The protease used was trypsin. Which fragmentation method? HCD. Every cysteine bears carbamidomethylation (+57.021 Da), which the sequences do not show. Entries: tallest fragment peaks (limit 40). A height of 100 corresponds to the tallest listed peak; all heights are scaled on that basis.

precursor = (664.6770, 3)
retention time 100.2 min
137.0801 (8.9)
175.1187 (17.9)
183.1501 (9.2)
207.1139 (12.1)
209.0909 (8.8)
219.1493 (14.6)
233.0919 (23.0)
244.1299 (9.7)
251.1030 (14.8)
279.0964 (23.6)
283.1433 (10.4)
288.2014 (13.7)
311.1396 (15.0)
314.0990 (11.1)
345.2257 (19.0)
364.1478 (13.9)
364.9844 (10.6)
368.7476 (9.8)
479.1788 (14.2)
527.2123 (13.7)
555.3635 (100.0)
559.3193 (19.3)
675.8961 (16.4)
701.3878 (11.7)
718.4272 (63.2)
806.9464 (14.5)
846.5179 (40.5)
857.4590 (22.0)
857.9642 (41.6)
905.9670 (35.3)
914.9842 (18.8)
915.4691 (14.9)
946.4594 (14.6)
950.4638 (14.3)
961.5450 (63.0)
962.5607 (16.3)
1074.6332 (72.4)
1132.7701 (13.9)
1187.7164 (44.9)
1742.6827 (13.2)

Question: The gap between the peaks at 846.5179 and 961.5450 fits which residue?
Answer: The distance between the peaks is 115.0271, which fits the residue mass of aspartate (D), 115.0269.

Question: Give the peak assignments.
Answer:
175.1187,y1
345.2257,y3
555.3635,y5
718.4272,y6
846.5179,y7
961.5450,y8
1074.6332,y9
1187.7164,y10
675.8961,y11++
806.9464,y13++
857.4590,y14++
914.9842,y15++
279.0964,b2
701.3878,y6-NH3
905.9670,y15-H2O++
251.1030,a2
244.1299,DK internal
283.1433,FY-CO internal
311.1396,FY internal
479.1788,DTDF internal
527.2123,TDFY internal
857.9642,y14++ 13C

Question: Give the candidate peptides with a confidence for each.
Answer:
#1 YDTDFYILDKYPLAVR (almost certain, 99%)

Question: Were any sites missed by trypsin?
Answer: The sequence shows 1: after K10.

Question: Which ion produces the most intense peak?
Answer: m/z 555.3635 = y5; the last 5 residues (PLAVR), charge 1+.

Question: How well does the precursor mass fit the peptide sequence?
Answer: The calculated m/z is 664.6753, so the error is +2.6 ppm.

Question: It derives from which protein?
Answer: Aspartate--tRNA ligase, cytoplasmic (DARS1, P14868), residues 384 to 399.